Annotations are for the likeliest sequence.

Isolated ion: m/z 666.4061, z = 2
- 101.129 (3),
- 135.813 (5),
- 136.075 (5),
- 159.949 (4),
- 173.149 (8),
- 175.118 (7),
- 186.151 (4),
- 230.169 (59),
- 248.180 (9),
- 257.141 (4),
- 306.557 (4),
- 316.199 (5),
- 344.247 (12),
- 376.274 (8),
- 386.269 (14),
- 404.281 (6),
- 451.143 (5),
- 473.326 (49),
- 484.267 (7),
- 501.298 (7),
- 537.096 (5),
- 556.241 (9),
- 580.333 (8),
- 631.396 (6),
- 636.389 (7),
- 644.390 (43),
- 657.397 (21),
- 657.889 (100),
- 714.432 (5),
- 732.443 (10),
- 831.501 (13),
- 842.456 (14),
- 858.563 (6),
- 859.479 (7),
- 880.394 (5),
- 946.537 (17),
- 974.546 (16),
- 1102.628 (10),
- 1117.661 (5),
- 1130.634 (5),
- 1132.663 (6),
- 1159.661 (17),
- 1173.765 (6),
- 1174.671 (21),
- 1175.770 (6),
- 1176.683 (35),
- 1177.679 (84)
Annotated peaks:
whole tag 230.169
y4²⁺ 316.199
y1 376.274
b1 386.269
y2 473.326
b2-NH3 484.267
b2 501.298
y4 631.396
parent-H2O²⁺ 657.397
parent-NH3²⁺ 657.889
y5-H2O 714.432
y5 732.443
b6-NH3 842.456
b6 859.479
y7 946.537
Likeliest peptide: [+229.1629]-RDVTGTPK[+229.1629]
Est. probability: 0.99
Mods: a TMT 6/10/11-plex tag on the N-terminus and a TMT 6/10/11-plex tag on K8
Calculated mass: 1330.7974 Da
Error: +0.2 ppm
Intensity explained: 46%
Measured neutral mass: 1330.798 Da
Order not shown by the fragments: G5-T6

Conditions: Species: Canis lupus familiaris. Conditions of this sample: strain: MDCK-II. Protein cleavage by trypsin. Source instrument: Orbitrap Fusion Lumos.